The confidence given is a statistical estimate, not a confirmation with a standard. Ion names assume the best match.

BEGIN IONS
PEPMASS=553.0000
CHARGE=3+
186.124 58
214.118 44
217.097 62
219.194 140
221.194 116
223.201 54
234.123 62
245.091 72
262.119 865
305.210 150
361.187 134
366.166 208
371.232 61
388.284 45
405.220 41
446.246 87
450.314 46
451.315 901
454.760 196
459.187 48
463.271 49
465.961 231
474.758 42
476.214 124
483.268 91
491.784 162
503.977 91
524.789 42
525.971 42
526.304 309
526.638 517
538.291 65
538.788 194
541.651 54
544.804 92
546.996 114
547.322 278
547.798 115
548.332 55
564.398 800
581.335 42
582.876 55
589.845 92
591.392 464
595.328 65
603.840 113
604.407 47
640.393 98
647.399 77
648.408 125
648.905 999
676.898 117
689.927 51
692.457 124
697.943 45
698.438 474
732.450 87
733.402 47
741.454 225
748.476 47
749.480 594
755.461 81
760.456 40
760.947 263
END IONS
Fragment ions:
451.32 → y1 +K(+304.21)
564.40 → y2 +I
692.46 → y3 +Q
749.48 → y4 +G
591.39 → y5++ +K(+304.21)
648.91 → y6++ +D
698.44 → y7++ +V
465.96 → y7+++
755.46 → y8++ +N
503.98 → y8+++
262.12 → b2 +FN
361.19 → b3 +V
476.21 → b4 +D
454.76 → b5++ +K(+304.21)
483.27 → b6++ +G
603.84 → b8++ +QI
732.45 → y4-NH3
582.88 → y5-NH3++
640.39 → y6-NH3++
689.93 → y7-NH3++
245.09 → b2-NH3
459.19 → b4-NH3
446.25 → b5-NH3++
474.76 → b6-NH3++
538.29 → b7-H2O++
538.79 → b7-NH3++
595.33 → b8-NH3++
234.12 → a2
547.00 → prec-H2O+++
547.32 → prec-NH3+++
186.12 → int. NV-CO
214.12 → int. NV
548.33 → int. DK(+304.21)
647.40 → int. VDK(+304.21)
305.21 → cleaved tag
Candidate sequences:
1. FNVDK(+304.21)GQIK(+304.21) [0.99]
Elemental formula: C61[13C]14H125N19[15N]2O20; Theoretical neutral mass: 1655.9820 Da; Error: -2.3 ppm; Matched intensity: 71%; Backbone bonds with an ion: 8 of 8; Neutral mass: 1655.978 Da

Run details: Organism: Phaeodactylum tricornutum. The sample: material: cells. The protein sample was treated with trypsin for digestion. The experiment used LTQ Orbitrap Velos as its mass spectrometer.